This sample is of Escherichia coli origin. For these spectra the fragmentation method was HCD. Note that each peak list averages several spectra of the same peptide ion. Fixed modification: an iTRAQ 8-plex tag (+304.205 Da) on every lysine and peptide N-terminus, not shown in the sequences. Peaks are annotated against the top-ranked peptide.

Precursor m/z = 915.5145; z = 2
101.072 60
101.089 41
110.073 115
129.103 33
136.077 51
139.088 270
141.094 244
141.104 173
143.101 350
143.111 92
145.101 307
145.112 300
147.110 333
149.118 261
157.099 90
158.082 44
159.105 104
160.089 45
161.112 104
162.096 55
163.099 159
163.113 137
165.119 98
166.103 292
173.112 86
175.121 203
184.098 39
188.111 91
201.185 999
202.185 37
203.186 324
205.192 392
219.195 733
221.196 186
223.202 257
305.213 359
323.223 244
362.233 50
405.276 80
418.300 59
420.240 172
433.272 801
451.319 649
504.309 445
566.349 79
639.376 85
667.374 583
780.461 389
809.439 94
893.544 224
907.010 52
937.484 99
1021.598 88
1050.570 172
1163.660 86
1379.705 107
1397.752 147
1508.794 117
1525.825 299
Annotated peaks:
immonium Q 101.072
immonium Y 136.077
intact tag 305.213
a1+ 405.276
b1+ 433.272
y1+ 451.319
b2+ 504.309
y2+ 566.349
a3+ 639.376
b3+ 667.374
b4+ 780.461
y4+ 809.439
b5+ 893.544
p-NH3++ 907.010
y5+ 937.484
b6+ 1021.598
y6+ 1050.570
y7+ 1163.660
b9+ 1379.705
y9+ 1397.752
Candidate: QAYILQNEDK
Posterior probability: 99%
Mods: only the fixed ones; Calculated mass: 1829.0144 Da; Intensity explained: 37%; Cleavages seen: 8 of 9; Source protein: Aerobic glycerol-3-phosphate dehydrogenase (glpD, P13035); Order not shown by the fragments: N7-E8